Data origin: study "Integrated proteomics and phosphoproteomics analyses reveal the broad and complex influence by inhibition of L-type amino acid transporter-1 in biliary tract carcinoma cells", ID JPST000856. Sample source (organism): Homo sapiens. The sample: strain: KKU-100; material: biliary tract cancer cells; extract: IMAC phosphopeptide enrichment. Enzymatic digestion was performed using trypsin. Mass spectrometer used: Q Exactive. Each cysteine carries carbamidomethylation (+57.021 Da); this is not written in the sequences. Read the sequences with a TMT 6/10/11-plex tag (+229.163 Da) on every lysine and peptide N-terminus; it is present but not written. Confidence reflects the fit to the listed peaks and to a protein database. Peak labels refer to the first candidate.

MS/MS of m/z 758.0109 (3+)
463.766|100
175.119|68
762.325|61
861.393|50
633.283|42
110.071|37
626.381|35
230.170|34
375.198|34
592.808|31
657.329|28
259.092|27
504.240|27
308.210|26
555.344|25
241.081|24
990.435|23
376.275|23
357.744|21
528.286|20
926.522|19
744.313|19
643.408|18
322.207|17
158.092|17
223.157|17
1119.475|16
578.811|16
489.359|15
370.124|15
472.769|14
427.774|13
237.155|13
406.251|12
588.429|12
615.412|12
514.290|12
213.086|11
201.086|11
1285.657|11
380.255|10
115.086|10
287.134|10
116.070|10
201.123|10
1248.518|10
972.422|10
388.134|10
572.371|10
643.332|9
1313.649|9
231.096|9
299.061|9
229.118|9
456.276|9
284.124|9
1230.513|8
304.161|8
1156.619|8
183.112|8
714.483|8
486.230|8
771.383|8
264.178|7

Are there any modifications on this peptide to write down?
Modified: yes (phosphorylation on S6).

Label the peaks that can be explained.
[(175.119, "y(1)"), (304.161, "y(2)"), (375.198, "y(3)"), (504.240, "y(4)"), (633.283, "y(5)"), (762.325, "y(6)"), (861.393, "y(7)"), (990.435, "y(8)"), (1119.475, "y(9)"), (1248.518, "y(10)"), (237.155, "b(2)++"), (572.371, "b(3)"), (643.408, "b(4)"), (322.207, "b(4)++"), (158.092, "y(1)-NH3"), (287.134, "y(2)-NH3"), (486.230, "y(4)-H2O"), (744.313, "y(6)-H2O"), (972.422, "y(8)-H2O"), (1230.513, "y(10)-H2O"), (456.276, "b(2)-NH3"), (555.344, "b(3)-NH3"), (626.381, "b(4)-NH3"), (406.251, "b(6)-H3PO4++"), (926.522, "b(7)-H3PO4"), (463.766, "b(7)-H3PO4++"), (528.286, "b(8)-H3PO4++"), (592.808, "b(9)-H3PO4++"), (1313.649, "b(10)-H3PO4"), (657.329, "b(10)-H3PO4++"), (771.383, "b(12)-H3PO4++"), (615.412, "a(4)"), (201.086, "int. EA"), (201.123, "int. EV-CO"), (229.118, "int. EV"), (231.096, "int. EE-CO"), (241.081, "int. EE-H2O"), (259.092, "int. EE"), (370.124, "int. EEE-H2O"), (388.134, "int. EEE"), (230.170, "whole tag")]

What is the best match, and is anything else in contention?
- RSVAVS[Phospho]DEEEVEEEAER | 99%